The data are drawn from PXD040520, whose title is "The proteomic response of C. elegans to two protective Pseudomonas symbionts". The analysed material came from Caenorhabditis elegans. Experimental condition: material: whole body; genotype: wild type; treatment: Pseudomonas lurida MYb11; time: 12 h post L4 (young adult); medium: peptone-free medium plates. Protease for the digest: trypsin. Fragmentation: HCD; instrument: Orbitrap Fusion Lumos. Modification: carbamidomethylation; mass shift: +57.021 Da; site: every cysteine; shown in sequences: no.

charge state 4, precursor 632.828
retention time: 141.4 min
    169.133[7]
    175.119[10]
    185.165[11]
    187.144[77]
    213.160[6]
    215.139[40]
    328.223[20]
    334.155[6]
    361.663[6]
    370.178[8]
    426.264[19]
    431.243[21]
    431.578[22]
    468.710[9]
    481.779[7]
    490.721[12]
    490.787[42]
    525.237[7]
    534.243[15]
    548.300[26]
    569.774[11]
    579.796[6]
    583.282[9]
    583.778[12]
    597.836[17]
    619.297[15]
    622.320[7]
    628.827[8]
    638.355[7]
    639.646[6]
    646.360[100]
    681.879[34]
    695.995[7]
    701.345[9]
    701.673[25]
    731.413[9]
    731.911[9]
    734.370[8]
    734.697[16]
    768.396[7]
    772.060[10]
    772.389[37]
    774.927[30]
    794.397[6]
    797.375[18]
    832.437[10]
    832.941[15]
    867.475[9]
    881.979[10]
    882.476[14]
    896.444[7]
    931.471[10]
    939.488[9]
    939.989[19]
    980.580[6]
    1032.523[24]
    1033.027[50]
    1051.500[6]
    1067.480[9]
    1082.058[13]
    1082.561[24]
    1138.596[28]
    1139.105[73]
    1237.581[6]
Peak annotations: 646.360 [y12++], 187.144 [a2+], 490.787 [y9++], 215.139 [b2+], 681.879 [y13++], 774.927 [y15++], 548.300 [y10++], 431.578 [y12+++ iso1], 431.243 [y12+++], 328.223 [b3+], 426.264 [y8++], 597.836 [y11++], 832.941 [y16++ iso1], 882.476 [y17++ iso1], 185.165 [int. LV-CO], 772.060 [y21+++], 175.119 [y1+], 832.437 [y16++], 881.979 [y17++], 701.345 [y19+++], 1067.480 [b9+], 731.911 [y14++ iso1], 731.413 [y14++], 734.370 [y20+++], 481.779 [y9-H2O++], 1237.581 [b11+], 1051.500 [y19++], 213.160 [int. LV]
Sequences that fit:
- TILVWDVDSVAPVDEGPIGRPVR plus a potassium ion in place of a proton (+37.956 Da), site not determined, probability 0.90
Source protein: Small ribosomal subunit protein RACK1 (rack-1, Q21215)